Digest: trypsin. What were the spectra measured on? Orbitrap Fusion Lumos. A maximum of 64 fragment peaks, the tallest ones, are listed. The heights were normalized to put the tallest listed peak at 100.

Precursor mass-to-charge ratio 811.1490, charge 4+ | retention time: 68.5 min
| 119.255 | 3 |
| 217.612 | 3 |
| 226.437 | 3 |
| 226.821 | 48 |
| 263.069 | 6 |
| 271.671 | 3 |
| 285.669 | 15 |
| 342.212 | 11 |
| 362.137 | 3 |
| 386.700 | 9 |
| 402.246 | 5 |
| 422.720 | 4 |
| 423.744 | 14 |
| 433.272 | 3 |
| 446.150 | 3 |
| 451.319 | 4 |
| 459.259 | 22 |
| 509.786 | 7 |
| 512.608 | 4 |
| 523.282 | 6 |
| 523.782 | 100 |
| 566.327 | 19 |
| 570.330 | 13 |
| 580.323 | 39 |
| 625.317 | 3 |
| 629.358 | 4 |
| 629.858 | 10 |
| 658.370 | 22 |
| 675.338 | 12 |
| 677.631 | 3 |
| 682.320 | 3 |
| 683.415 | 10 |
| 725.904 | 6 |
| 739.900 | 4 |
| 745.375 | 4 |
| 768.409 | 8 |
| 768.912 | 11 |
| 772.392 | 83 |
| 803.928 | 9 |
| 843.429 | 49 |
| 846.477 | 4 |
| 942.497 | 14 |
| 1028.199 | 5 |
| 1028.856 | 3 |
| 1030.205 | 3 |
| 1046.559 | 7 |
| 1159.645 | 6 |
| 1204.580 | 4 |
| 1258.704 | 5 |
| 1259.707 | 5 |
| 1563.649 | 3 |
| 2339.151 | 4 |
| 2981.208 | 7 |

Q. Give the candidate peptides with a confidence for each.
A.
- [TMTpro]-GAHIYAEIVGYGATSDGADM[Oxidation]VAPSGEGAVR (99%)

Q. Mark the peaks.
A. 263.069 -> int. DM[Oxidation] | 285.669 -> b3²⁺ | 342.212 -> b4²⁺ | 362.137 -> int. DM[Oxidation]V | 386.700 -> y8²⁺ | 402.246 -> y4 | 423.744 -> b5²⁺ | 433.272 -> b2 | 459.259 -> b6²⁺ | 523.782 -> b7²⁺ | 570.330 -> b3 | 580.323 -> b8²⁺ | 629.858 -> b9²⁺ | 658.370 -> b10²⁺ | 675.338 -> y7 | 683.415 -> b4 | 739.900 -> b11²⁺ | 768.409 -> b12²⁺ | 768.912 -> b12²⁺ M+1 | 772.392 -> y8 | 803.928 -> b13²⁺ | 843.429 -> y9 | 846.477 -> b5 | 942.497 -> y10 | 1046.559 -> b7 | 1159.645 -> b8 | 1258.704 -> b9 | 1259.707 -> b9 M+1

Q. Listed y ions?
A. y4, y7, y8, y9 and y10.

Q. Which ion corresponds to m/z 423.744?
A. That's b5²⁺ at m/z 423.744, in other words the first 5 residues (GAHIY), charge 2+.